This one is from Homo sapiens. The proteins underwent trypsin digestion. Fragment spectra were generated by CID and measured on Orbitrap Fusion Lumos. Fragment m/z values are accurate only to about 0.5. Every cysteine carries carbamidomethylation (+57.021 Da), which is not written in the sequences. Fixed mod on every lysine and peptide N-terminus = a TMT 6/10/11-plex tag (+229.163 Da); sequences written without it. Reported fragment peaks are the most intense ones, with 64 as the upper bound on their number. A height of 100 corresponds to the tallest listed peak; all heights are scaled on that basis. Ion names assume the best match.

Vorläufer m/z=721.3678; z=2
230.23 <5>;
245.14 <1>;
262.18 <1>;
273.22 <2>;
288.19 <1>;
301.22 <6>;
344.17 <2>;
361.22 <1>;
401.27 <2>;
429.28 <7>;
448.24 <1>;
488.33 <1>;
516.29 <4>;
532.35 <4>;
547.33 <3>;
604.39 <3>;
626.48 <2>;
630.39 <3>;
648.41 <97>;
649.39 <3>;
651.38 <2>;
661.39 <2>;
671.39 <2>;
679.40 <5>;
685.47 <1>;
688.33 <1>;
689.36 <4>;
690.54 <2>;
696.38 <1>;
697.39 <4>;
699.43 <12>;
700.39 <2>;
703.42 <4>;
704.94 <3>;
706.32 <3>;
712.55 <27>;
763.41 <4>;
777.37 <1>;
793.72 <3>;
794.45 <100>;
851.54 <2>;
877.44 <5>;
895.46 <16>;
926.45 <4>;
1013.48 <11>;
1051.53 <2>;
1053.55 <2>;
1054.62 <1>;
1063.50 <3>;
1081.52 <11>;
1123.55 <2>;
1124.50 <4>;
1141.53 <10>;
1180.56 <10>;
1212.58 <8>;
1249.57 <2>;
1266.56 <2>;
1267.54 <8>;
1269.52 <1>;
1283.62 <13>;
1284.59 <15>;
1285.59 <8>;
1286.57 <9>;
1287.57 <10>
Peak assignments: y2 = 262.18, y3 = 361.22, y4 = 547.33, y5 = 648.41, y6 = 763.41, y7 = 926.45, y8 = 1013.48, y9 = 1141.53, b1 = 301.22, b2 = 429.28, b3 = 516.29, b4 = 679.40, b5 = 794.45, b6 = 895.46, b7 = 1081.52, b8 = 1180.56, b9 = 1267.54, y5-H2O = 630.39, y9-H2O = 1123.55, y9-NH3 = 1124.50, b4-H2O = 661.39, b5-NH3 = 777.37, b6-H2O = 877.44, b7-H2O = 1063.50, b9-H2O = 1249.57, a1 = 273.22, a2 = 401.27, a3 = 488.33, a7 = 1053.55, p-H2O^2+ = 712.55, y5 isotope = 649.39
Top candidate: AQSYDTWVSR
Confidence: firm
Modifications: only the fixed ones; Chemical formula: C61[13C]4H97N16[15N]O20; Calculated mass: 1440.7200 Da; Matched intensity: 72%; Bonds covered: 9 of 9; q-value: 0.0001; Source protein: Lysine-specific demethylase 5A (KDM5A, P29375); Measured neutral mass: 1440.721 Da; Order taken from the database: none